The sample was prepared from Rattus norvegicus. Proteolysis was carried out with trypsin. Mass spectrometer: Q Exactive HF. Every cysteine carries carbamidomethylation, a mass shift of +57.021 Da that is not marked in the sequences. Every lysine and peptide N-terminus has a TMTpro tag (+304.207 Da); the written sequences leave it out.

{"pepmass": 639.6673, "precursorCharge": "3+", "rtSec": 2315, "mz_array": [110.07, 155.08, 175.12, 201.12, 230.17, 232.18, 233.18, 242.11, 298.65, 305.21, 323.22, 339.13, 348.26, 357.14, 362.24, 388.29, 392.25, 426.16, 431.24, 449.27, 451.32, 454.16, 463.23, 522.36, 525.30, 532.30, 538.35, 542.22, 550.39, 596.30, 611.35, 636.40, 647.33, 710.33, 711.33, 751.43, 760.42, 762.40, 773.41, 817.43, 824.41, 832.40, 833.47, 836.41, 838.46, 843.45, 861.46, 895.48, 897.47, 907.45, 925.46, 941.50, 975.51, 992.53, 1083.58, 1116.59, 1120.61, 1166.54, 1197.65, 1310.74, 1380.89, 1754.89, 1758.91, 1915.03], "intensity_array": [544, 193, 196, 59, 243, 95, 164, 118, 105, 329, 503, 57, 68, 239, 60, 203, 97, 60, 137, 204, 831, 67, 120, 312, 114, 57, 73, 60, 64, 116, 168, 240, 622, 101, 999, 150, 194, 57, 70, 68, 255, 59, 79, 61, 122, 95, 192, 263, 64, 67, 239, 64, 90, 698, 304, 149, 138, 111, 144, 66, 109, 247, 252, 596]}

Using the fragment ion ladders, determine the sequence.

Since the precursor at m/z 639.6673 has charge 3+, its neutral mass is 1915.980 Da.

With water plus a proton (19.018) as the starting point, the y ladder from the C-terminus reads:
y1 451.32: +432.30 = K(+304.21)
y2 522.36: +71.04 = A
y3 636.40: +114.04 = N
y4 751.43: +115.03 = D
y5 838.46: +87.03 = S
y6 895.48: +57.02 = G
y7 992.53: +97.05 = P
Interval from the last y ion to the full peptide (MH+): 924.46 = unidentified residues

b series, read from the N-terminus, starting from a proton (1.007):
b1 392.25: +391.24 = S with the terminal +304.21
b2 449.27: +57.02 = G
b3 596.30: +147.03 = M(+15.99)
b4 711.33: +115.03 = D
b5 824.41: +113.08 = L/I
b6 925.46: +101.05 = T

This spectrum was matched to SGM[+15.9949]DLTPGSDNAK, which has a computed mass of 1915.981 Da. Note that the steps do not separate L from I.

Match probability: 0.99
Matched peaks:
242.11,int. PGS
305.21,intact tag
357.14,int. PGSD
392.25,b1
449.27,b2
451.32,y1
522.36,y2
532.30,b3-CH4SO
542.22,int. PGSDNA
596.30,b3
636.40,y3
647.33,b4-CH4SO
711.33,b4
751.43,y4
760.42,b5-CH4SO
824.41,b5
838.46,y5
861.46,b6-CH4SO
895.48,y6
897.47,a6
907.45,b6-H2O
925.46,b6
975.51,y7-NH3
992.53,y7